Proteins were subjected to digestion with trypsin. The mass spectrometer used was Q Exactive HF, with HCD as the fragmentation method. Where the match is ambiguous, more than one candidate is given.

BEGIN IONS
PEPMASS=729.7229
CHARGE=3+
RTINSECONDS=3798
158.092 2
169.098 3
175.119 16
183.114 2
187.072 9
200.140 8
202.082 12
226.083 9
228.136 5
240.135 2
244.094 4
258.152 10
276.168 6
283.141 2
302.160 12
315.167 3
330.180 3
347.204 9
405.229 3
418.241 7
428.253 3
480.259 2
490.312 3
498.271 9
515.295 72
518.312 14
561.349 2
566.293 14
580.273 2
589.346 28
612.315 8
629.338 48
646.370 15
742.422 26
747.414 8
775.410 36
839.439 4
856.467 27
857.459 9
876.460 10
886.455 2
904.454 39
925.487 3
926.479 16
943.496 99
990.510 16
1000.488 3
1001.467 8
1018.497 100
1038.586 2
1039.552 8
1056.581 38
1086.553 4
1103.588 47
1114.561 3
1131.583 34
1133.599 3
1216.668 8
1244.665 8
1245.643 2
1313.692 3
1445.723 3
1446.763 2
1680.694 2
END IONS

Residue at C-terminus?
That is arginine (R).

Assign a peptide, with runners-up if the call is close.
1) RTFLAGEENLLSNLNPAATR [near certain]

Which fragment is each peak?
* 1018.497 = b(9)
* 943.496 = y(9)
* 515.295 = y(5)
* 629.338 = y(6)
* 1103.588 = a(10)
* 904.454 = b(8)
* 1056.581 = y(10)
* 775.410 = b(7)
* 1131.583 = b(10)
* 589.346 = b(5)
* 856.467 = y(8)
* 742.422 = y(7)
* 926.479 = y(9)-NH3
* 175.119 = y(1)
* 646.370 = b(6)
* 566.293 = b(10)^2
* 518.312 = b(4)
* 202.082 = SN internal
* 876.460 = b(16)-H2O^2
* 226.083 = EN-H2O internal
* 347.204 = y(3)
* 498.271 = y(5)-NH3
* 187.072 = GE internal
* 200.140 = NL-CO internal
* 1216.668 = a(11)
* 747.414 = a(7)
* 1039.552 = y(10)-NH3
* 1001.467 = b(9)-NH3
* 1244.665 = b(11)
* 612.315 = y(6)-NH3
* 418.241 = y(4)
* 276.168 = y(2)
* 228.136 = NL internal
* 839.439 = y(8)-NH3
* 244.094 = EN internal
* 490.312 = a(4)
* 315.167 = LSN internal
* 405.229 = b(3)
* 1114.561 = b(10)-NH3
* 925.487 = y(9)-H2O
* 1000.488 = b(9)-H2O
* 1313.692 = b(12)-H2O
* 330.180 = y(3)-NH3
* 169.098 = PA internal
* 428.253 = NLLS internal
* 240.135 = PAA internal
* 283.141 = NPA internal
* 158.092 = y(1)-NH3
* 561.349 = a(5)

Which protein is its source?
Vicilin-like seed storage protein At3g22640 (PAP85, Q9LUJ7), residues 418 to 437; number of other genes with the same peptide: 2.

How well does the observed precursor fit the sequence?
The theoretical value, m/z 729.7221, yields a relative error of +1.1 ppm.